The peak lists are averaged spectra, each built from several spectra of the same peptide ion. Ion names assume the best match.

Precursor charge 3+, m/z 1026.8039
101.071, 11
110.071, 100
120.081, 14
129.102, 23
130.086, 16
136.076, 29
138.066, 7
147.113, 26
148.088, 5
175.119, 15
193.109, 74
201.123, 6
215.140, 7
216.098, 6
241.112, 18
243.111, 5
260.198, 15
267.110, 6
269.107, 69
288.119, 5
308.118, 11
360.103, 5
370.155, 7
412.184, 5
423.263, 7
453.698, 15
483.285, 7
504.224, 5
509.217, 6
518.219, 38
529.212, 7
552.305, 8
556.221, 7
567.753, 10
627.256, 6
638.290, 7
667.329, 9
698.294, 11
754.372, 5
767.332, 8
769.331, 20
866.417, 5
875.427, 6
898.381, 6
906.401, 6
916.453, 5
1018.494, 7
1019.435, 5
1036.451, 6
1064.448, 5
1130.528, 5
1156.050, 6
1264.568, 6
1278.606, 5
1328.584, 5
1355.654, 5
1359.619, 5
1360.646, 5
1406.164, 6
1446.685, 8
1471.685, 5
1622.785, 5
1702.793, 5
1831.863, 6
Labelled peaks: 101.07 (Q immonium) | 110.07 (H immonium) | 129.10 (y1-H2O) | 130.09 (y1-NH3) | 136.08 (Y immonium) | 147.11 (y1) | 241.11 (a2) | 260.20 (y2) | 267.11 (int HE) | 269.11 (b2) | 288.12 (int TAD) | 370.16 (b3) | 423.26 (y3) | 453.70 (b9(2+)) | 509.22 (b10-H2O(2+)) | 518.22 (b10(2+)) | 552.31 (y4) | 556.22 (b5) | 567.75 (b11(2+)) | 627.26 (b6) | 667.33 (y5) | 698.29 (b7) | 769.33 (b8) | 906.40 (b9) | 1328.58 (b25(2+)) | 1359.62 (y11) | 1446.69 (y12) | 1702.79 (y15)
Rank 1: HMTADAAAHEVIEGQASALEELDDEYLK with a sodium ion in place of a proton (+21.982 Da); the site is not settled
Confidence in the match: near certain
Not ruled out: n/a
Protein: Phosphoenolpyruvate-protein phosphotransferase (ptsI, P08839)
Protein positions: 97-124

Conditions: The sample under study is from Escherichia coli. MS/MS fragmentation: HCD.